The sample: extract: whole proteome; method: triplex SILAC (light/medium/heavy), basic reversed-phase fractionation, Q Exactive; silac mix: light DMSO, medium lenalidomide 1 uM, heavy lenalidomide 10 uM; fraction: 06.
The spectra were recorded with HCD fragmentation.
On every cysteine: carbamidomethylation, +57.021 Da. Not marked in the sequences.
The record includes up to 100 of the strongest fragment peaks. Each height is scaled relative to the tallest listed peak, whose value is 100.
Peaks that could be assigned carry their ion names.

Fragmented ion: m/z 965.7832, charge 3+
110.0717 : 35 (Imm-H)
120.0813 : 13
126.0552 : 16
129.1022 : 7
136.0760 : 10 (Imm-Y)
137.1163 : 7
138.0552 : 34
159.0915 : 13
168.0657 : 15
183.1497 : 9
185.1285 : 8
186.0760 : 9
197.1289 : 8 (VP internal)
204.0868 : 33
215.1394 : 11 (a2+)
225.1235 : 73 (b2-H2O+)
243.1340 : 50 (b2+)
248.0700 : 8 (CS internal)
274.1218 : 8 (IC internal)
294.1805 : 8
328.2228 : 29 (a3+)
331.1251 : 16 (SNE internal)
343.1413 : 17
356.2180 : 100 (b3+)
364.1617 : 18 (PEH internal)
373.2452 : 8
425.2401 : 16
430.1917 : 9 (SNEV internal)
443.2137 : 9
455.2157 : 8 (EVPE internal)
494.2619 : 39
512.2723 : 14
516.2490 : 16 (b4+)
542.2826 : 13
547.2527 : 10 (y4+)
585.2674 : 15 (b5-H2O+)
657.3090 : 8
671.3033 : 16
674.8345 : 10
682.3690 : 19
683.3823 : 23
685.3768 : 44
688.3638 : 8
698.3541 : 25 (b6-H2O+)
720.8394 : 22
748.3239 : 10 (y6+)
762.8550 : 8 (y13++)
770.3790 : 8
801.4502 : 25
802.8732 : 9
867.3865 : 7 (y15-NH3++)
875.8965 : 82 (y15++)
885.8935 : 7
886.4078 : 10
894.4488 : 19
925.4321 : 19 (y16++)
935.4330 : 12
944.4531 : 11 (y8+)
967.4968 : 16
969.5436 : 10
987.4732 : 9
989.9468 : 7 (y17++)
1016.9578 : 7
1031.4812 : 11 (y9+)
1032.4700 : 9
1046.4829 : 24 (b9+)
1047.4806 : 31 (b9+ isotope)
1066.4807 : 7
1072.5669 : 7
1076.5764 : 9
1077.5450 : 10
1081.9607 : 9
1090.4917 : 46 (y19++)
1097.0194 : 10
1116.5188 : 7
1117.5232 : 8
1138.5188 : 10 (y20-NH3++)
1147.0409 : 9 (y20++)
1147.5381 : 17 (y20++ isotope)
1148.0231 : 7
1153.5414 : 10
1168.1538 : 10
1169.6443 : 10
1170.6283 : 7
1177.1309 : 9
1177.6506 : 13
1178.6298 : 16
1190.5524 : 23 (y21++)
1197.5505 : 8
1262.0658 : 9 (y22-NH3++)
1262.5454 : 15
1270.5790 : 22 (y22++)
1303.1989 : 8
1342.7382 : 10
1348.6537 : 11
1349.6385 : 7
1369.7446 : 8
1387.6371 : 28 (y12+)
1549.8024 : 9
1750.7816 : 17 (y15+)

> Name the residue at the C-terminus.
Residue: glutamate (E).

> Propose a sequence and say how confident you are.
(ac)-SLICSISNEVPEHPCVSPVSNHVYE - high, 99%

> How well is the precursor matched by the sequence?
Theory gives m/z 965.7811; the error is then +2.2 ppm.

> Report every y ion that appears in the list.
y4, y6, y8, y9, y12, y13, y15, y16, y17, y19, y20, y21 and y22.

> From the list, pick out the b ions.
b2, b3, b4 and b9.